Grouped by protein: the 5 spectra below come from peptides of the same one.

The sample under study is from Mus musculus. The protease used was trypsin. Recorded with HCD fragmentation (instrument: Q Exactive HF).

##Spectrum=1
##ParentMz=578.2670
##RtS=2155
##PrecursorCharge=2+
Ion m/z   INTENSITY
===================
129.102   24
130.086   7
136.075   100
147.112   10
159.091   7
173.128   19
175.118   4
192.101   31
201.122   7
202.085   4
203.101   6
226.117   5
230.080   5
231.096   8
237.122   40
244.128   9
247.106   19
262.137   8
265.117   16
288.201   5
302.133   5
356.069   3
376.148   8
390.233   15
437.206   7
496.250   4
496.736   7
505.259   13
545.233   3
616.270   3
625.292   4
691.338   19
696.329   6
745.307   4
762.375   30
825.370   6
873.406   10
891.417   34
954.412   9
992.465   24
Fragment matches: {"147.112": "y1 +K", "262.137": "y2 +D", "390.233": "y3 +K", "505.259": "y4 +D", "691.338": "y5 +W", "762.375": "y6 +A", "891.417": "y7 +E", "992.465": "y8 +T", "496.736": "y8²⁺", "265.117": "b2 +YT", "129.102": "y1-H2O", "130.086": "y1-NH3", "244.128": "y2-H2O", "873.406": "y7-H2O", "437.206": "y7-H2O²⁺", "247.106": "b2-H2O", "376.148": "b3-H2O", "237.122": "a2", "203.101": "internal TE-CO", "231.096": "internal TE", "302.133": "internal TEA", "545.233": "internal WDKD", "136.075": "imm Y", "159.091": "imm W"}
Match: YTEAWDKDK (confidence 99%)

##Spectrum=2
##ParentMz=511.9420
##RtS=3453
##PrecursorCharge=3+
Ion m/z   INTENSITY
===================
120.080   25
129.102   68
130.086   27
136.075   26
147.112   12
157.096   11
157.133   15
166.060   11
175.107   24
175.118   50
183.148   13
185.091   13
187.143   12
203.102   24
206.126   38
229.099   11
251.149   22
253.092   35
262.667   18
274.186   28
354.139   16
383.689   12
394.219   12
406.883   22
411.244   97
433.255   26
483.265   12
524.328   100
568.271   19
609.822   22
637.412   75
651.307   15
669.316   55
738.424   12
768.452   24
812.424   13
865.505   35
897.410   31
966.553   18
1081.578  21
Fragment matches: {"175.118": "y1 +R", "274.186": "y2 +V", "411.244": "y3 +H", "206.126": "y3²⁺", "524.328": "y4 +L", "262.667": "y4²⁺", "637.412": "y5 +L", "768.452": "y6 +M", "865.505": "y7 +P", "433.255": "y7²⁺", "966.553": "y8 +T", "1081.578": "y9 +D", "609.822": "y10²⁺ +H", "406.883": "y10³⁺", "203.102": "b2 +TT", "568.271": "b5 +IHD", "669.316": "b6 +T", "383.689": "b7²⁺ +P", "897.410": "b8 +M", "394.219": "y3-NH3", "185.091": "b2-H2O", "651.307": "b6-H2O", "175.107": "a2", "229.099": "internal PM", "251.149": "internal IH", "253.092": "internal HD", "354.139": "internal HDT"}
Match: TTIHDTPMLLHVR (confidence 99%)

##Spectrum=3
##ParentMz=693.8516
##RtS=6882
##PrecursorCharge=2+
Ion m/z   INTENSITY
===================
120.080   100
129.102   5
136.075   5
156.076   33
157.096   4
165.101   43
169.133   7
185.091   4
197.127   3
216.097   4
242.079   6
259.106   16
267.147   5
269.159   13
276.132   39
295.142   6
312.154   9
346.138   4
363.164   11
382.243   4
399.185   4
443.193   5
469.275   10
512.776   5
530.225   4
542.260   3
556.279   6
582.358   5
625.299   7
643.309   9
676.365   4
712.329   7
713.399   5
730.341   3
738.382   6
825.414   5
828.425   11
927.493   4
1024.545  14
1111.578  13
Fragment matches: {"156.076": "y1 +H", "269.159": "y2 +L", "382.243": "y3 +I", "469.275": "y4 +S", "582.358": "y5 +L", "713.399": "y6 +M", "828.425": "y7 +D", "927.493": "y8 +V", "1024.545": "y9 +P", "512.776": "y9²⁺", "1111.578": "y10 +S", "276.132": "b2 +FQ", "363.164": "b3 +S", "259.106": "b2-NH3", "346.138": "b3-NH3", "443.193": "b4-NH3", "542.260": "b5-NH3", "157.096": "internal SP-CO", "169.133": "internal PV-CO", "185.091": "internal SP", "197.127": "internal PV", "216.097": "internal QS", "312.154": "internal PVD", "399.185": "internal SPVD", "556.279": "internal PVDML", "643.309": "internal PVDMLS", "120.080": "imm F"}
Match: FQSPVDMLSILH (confidence 99%)

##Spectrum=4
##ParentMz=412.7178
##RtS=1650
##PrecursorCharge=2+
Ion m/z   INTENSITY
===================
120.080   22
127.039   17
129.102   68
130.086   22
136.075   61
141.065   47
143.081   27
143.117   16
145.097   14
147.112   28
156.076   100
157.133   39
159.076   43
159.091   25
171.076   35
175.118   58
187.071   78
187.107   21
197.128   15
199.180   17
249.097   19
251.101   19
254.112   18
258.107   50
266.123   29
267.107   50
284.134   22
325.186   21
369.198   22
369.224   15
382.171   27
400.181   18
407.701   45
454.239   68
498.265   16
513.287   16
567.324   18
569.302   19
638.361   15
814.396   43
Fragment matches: {"156.076": "y1 +H", "284.134": "y2 +Q", "454.239": "y4 +GI", "567.324": "y5 +I", "638.361": "y6 +A", "187.071": "b2 +AD", "258.107": "b3 +A", "266.123": "y2-H2O", "267.107": "y2-NH3", "159.076": "a2"}
Match: ADAIGIQH (confidence 90%)

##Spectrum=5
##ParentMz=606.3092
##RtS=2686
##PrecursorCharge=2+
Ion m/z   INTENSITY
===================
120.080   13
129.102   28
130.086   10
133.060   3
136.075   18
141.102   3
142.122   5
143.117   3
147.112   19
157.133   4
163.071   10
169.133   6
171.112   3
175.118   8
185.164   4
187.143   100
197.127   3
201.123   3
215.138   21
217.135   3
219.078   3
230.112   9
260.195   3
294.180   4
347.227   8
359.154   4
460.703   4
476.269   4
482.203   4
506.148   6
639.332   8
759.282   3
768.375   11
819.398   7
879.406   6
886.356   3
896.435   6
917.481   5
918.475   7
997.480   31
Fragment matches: {"147.112": "y1 +K", "260.195": "y2 +I", "347.227": "y3 +S", "476.269": "y4 +E", "639.332": "y5 +Y", "768.375": "y6 +E", "896.435": "y7 +Q", "997.480": "y8 +T", "215.138": "b2 +TI", "129.102": "y1-H2O", "130.086": "y1-NH3", "879.406": "y7-NH3", "197.127": "b2-H2O", "187.143": "a2", "201.123": "internal SI", "230.112": "internal TQ", "359.154": "internal TQE", "136.075": "imm Y"}
Match: TITQEYESIK (confidence 99%)

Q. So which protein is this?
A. Nebulin (Neb, A0A571BF58).